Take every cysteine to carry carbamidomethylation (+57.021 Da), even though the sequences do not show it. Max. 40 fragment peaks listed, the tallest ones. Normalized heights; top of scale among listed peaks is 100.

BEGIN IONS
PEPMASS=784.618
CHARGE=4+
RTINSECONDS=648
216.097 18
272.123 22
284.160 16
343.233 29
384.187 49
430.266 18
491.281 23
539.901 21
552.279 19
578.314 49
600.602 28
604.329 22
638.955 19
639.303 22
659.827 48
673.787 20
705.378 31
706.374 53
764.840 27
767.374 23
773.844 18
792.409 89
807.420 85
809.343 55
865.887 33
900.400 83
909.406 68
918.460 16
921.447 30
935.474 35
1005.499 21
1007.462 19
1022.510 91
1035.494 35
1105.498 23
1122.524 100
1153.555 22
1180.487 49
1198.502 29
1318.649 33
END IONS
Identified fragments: y3 +PVK 343.233, y4 +S 430.266, y6 +SS 604.329, y7 +T 705.378, y8 +S 792.409, y9 +E 921.447, y10 +N 1035.494, y11 +S 1122.524, y13 +PV 1318.649, y13(2+) 659.827, b3 +SPS 272.123, b17(2+) 809.343, b17(3+) 539.901, b18(2+) +I 865.887, b19(2+) +S 909.406, b20(3+) +P 638.955, b21(2+) +V 1007.462, y11-17 1105.498, b19-18(2+) 900.400, internal-SPV 284.160
Peptide call: SPSPSSPAAANHHSSSDISPVSNESTSSSPVK - probable
Formula: C128H203N39O53; Backbone bonds with an ion: 13 of 31; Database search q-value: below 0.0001
Apparently also in the isolation window: APNTPASGANGDGSMSQTQSGSTVK, charge 3, m/z 784.02; its peaks: b4 384.187, y5 491.281, b6 552.279, y6 578.314, y7 706.374, y8 807.420, y9 935.474, y10 1022.510, y11 1153.555

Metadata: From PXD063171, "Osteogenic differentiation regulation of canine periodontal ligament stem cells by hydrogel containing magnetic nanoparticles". In terms of species, the sample is from Canis lupus lupus. Conditions of this sample: material: periodontal ligament stem cells. Protein digestion was performed with trypsin. Data were collected on Q Exactive.